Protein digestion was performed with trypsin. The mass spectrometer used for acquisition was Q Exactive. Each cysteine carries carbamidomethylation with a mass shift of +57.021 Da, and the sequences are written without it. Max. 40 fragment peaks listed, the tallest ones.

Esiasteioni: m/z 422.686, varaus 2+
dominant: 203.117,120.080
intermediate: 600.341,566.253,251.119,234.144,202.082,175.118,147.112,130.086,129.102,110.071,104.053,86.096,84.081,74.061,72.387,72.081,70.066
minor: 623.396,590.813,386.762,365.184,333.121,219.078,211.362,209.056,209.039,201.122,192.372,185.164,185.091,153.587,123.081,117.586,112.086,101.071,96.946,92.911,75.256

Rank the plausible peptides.
1. FMSNMSK, probability 95%

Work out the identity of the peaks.
immonium K-NH3 at 84.081, immonium M at 104.053, immonium F at 120.080, y1-H2O at 129.102, y1-NH3 at 130.086, y1 at 147.112, y2 at 234.144, a2 at 251.119, internal MSN at 333.121, y3 at 365.184, y5 at 566.253

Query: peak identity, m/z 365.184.
Ion y3 is the peak at m/z 365.184: the last 3 residues (MSK), charge 1+.

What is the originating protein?
Anthranilate synthase component 1 (trpE, A0A0K2GCN8), residues 223 to 229.